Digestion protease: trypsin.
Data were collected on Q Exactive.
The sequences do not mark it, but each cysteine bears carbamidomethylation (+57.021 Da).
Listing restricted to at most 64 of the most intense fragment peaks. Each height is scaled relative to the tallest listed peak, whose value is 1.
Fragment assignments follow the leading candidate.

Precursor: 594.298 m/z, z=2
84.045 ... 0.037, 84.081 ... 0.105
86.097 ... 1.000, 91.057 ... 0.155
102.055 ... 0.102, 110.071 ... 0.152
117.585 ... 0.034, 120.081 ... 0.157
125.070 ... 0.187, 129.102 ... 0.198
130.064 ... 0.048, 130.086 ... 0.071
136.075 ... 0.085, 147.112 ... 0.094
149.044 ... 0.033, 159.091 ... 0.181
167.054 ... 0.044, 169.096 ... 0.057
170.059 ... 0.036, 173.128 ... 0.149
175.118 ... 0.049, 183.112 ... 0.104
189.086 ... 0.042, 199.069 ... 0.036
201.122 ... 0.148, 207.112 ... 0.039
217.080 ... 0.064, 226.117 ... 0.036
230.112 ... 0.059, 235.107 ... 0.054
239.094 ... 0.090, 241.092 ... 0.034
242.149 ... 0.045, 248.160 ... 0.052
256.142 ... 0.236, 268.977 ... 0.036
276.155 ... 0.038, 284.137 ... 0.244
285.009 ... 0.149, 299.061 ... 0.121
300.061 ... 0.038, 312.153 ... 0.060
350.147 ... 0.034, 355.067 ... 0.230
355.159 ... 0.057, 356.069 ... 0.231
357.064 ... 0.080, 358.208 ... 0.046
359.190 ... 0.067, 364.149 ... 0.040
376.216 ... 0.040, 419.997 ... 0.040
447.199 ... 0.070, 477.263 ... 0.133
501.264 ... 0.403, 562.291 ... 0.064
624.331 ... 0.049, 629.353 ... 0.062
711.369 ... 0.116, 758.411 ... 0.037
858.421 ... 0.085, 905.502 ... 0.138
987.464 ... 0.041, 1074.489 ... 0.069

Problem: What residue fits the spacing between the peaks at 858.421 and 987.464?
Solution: It works out to 129.043, which fits glutamate (E) (residue mass 129.043).

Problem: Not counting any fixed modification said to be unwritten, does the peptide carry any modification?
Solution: No.

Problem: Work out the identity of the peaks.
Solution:
147.112,y1+ +K
248.160,y2+ +T
376.216,y3+ +Q
477.263,y4+ +T
624.331,y5+ +F
711.369,y6+ +S
858.421,y7+ +F
987.464,y8+ +E
1074.489,y9+ +S
201.122,b2+ +IS
129.102,y1-H2O+
130.086,y1-NH3+
358.208,y3-H2O+
359.190,y3-NH3+
183.112,b2-H2O+
312.153,b3-H2O+
173.128,a2+
364.149,SEF internal
84.045,Imm-E-H2O
84.081,Imm-K-NH3
86.097,Imm-L/I
102.055,Imm-E
120.081,Imm-F

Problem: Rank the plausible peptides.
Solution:
- ISEFSFTQTK [99%]

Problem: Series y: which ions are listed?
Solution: y1, y2, y3, y4, y5, y6, y7, y8 and y9.